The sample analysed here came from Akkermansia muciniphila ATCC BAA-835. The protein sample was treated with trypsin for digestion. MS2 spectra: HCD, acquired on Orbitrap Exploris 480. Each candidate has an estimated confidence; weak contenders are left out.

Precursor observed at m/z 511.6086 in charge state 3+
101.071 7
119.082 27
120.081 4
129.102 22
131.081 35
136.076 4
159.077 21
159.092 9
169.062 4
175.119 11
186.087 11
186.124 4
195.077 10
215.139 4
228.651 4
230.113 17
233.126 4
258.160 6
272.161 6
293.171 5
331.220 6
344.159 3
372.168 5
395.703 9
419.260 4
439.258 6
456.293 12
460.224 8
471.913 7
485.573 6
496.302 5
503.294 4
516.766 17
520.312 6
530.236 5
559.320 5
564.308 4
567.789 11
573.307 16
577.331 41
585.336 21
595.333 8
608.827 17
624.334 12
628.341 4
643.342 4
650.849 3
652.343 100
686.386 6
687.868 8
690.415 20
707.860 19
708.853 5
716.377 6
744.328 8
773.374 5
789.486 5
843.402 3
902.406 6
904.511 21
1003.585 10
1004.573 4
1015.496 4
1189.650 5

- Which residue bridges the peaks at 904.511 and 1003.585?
  The gap equals 99.074 and corresponds to valine (V), which has a residue mass of 99.068.

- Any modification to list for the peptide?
  Modifications to report: none.

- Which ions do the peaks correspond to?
  y6 (577.331), a2 (131.081), y1-H2O (129.102), y9 (904.511), b2 (159.077), y7 (690.415), y10 (1003.585), W immonium (159.092), b7 (744.328), y13++ (687.868), y11++ (595.333), Q immonium (101.071), y5 (520.312), int(IGT) (272.161), y11 (1189.650), int(GQW) (372.168), b5 (530.236), y8 (789.486), y6-H2O (559.320), y4 (419.260), y2-H2O (186.124), b8 (843.402), b4 (344.159), y12-NH3++ (650.849)

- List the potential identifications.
    SAGQWVDVIGTSKGK (0.99)

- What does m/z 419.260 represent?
  The ion y4 accounts for m/z 419.260: the last 4 residues (SKGK), charge 1+.

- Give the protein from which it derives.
  Large ribosomal subunit protein uL3 (rplC, B2UMU0), residues 105 to 119.

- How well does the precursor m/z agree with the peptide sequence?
  Expected m/z 511.6071; deviation +2.9 ppm.